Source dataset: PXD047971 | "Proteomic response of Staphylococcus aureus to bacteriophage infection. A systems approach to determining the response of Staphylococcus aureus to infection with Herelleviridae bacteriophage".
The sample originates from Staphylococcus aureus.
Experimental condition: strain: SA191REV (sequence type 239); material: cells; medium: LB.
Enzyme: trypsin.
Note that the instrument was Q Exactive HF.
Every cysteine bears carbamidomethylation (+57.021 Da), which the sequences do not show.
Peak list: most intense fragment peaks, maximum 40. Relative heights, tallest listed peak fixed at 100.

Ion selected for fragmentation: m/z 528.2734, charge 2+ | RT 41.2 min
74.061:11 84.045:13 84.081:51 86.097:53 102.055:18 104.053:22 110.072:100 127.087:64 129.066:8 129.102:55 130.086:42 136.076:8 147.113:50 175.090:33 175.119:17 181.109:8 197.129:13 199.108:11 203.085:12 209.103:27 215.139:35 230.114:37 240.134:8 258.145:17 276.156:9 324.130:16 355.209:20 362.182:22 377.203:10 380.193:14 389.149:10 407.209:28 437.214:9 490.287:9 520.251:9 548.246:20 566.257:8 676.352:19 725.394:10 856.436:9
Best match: EIHADLTEK (0.99)
Calculated monoisotopic mass: 1054.5295 Da; Share of listed intensity explained: 69%; Backbone bonds with an ion: 6 of 8; Observed mass: 1054.532 Da; Residues whose order the peaks leave open: E1-I2, A4-D5
Peak annotations:
147.113,y1
276.156,y2
377.203,y3
490.287,y4
676.352,y6
407.209,y7^2
380.193,b3
566.257,b5
129.102,y1-H2O
130.086,y1-NH3
258.145,y2-H2O
362.182,b3-H2O
548.246,b5-H2O
102.055,a1
215.139,a2
181.109,int. HA-CO
209.103,int. HA
324.130,int. HAD
437.214,int. IHAD
74.061,T immonium
84.045,E-H2O immonium
84.081,K-NH3 immonium
86.097,L/I immonium
110.072,H immonium